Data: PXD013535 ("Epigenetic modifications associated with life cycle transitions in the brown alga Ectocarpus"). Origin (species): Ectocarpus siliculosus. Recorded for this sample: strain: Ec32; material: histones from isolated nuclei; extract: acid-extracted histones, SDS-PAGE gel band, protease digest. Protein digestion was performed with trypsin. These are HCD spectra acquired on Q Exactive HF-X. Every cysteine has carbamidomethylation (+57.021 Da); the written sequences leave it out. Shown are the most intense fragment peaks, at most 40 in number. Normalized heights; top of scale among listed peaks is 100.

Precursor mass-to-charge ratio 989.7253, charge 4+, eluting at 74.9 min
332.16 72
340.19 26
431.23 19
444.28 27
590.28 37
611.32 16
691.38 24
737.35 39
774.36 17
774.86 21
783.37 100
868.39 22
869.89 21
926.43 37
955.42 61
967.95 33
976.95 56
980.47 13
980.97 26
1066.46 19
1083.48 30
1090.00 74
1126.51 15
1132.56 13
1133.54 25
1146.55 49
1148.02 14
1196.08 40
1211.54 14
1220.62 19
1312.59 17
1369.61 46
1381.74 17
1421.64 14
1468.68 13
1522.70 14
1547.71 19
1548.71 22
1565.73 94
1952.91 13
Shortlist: {"AIM[Oxidation]VPCSE[Methyl]GHEHVNFITPEIVPVGTQQSMFGEQEK": "tentative", "AIM[Oxidation]VPCSEGHE[Methyl]HVNFITPEIVPVGTQQSMFGEQEK": "tentative"}
Source protein: Uncharacterized protein (Esi_0023_0084, D8LIW7); Protein's organism: Ectocarpus siliculosus; Measured neutral mass: 3954.872 Da
Peak annotations (top candidate):
590.28	y5
737.35	y6 +F
868.39	y7 +M
955.42	y8 +S
1083.48	y9 +Q
1211.54	y10 +Q
1312.59	y11 +T
1369.61	y12 +G
1468.68	y13 +V
1565.73	y14 +P
783.37	y14(2+)
332.16	b3 +AIM[Oxidation]
431.23	b4 +V
869.89	b15(2+)
926.43	b16(2+) +I
1952.91	b17 +T
976.95	b17(2+)
1090.00	b19(2+) +PE
1146.55	b20(2+) +I
1196.08	b21(2+) +V
1066.46	y9-NH3
1547.71	y14-H2O
1548.71	y14-NH3
774.36	y14-H2O(2+)
774.86	y14-NH3(2+)
967.95	b17-H2O(2+)
340.19	internal PEI
611.32	internal PVGTQQ